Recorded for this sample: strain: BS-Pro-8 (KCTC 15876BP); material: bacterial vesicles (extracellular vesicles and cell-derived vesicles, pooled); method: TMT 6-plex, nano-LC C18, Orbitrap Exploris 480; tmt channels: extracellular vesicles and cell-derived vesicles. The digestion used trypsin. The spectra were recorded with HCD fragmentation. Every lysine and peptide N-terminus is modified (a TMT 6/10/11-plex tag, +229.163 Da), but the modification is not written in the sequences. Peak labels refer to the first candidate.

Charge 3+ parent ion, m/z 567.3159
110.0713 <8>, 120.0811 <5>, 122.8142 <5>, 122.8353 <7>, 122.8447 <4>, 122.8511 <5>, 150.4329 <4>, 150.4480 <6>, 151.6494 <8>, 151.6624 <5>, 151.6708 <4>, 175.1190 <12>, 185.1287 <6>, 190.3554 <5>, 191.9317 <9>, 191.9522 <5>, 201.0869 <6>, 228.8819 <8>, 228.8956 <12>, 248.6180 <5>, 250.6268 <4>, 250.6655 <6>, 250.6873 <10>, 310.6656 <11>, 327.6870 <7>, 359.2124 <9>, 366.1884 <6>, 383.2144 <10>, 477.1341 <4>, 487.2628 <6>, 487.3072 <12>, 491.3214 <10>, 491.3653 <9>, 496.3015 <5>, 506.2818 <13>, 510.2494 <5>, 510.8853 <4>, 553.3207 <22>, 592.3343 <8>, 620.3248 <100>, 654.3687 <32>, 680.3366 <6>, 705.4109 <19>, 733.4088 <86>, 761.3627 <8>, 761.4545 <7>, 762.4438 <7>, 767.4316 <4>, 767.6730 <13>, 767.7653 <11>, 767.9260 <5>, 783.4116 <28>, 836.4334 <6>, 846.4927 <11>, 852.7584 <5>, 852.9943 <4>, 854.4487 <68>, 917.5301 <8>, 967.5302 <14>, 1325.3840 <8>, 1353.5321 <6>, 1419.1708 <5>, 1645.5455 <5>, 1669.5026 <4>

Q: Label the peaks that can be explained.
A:
620.3248	b_3
733.4088	b_4
854.4487	y_8
654.3687	y_6
783.4116	y_7
553.3207	y_5
705.4109	a_4
967.5302	y_9
506.2818	b_2
175.1190	y_1
846.4927	b_5
383.2144	y_3
359.2124	b_1
110.0713	immonium H
592.3343	a_3
917.5301	b_6
327.6870	y_6++
201.0869	AE internal
366.1884	y_3-NH3
836.4334	y_8-H2O
185.1287	IA internal
120.0811	immonium F
496.3015	y_4

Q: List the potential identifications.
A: EFNIIAETGIHAR [0.99]

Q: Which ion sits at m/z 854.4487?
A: Ion: y_8. m/z: 854.4487. Corresponds to the last 8 residues (AETGIHAR), charge 1+.

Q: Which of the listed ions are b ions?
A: b1, b2, b3, b4, b5 and b6.

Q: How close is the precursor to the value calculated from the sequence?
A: The calculated value is m/z 567.3158, and the resulting error is +0.2 ppm.

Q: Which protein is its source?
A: Phosphocarrier protein HPr (BWR10_08630, A0A0D6UD09), residues 5 to 17.